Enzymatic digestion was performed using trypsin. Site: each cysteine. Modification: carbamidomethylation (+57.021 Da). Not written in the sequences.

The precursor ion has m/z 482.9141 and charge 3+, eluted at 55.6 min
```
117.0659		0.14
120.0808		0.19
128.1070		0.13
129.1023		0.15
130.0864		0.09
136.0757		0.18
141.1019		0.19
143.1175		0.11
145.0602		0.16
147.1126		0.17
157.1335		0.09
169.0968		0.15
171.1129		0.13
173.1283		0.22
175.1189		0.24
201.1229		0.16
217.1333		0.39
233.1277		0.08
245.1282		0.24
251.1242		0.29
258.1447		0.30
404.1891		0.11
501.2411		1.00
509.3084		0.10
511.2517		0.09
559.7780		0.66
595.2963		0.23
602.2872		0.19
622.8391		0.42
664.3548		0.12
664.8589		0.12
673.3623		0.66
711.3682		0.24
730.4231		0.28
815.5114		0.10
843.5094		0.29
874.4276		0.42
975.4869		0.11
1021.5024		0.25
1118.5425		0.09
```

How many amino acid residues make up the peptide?
The peptide has 13 residues.

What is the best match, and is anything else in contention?
SGIAPFYSDKYAK, probability 99%

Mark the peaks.
- 117.0659: a2
- 120.0808: imm. F
- 129.1023: y1-18
- 130.0864: y1-17
- 136.0757: imm. Y
- 145.0602: b2
- 147.1126: y1
- 201.1229: y2-17
- 258.1447: b3
- 509.3084: y4
- 511.2517: y8(2+)
- 559.7780: y9(2+)
- 595.2963: y10(2+)
- 711.3682: y6
- 874.4276: y7
- 1021.5024: y8
- 1118.5425: y9
Probable second peptide in the scan: VTLRPYLTPNDR [z=3] - y1 175.1189, y3 404.1891, y4 501.2411, y5 602.2872, b6 730.4231, b7 843.5094, y8 975.4869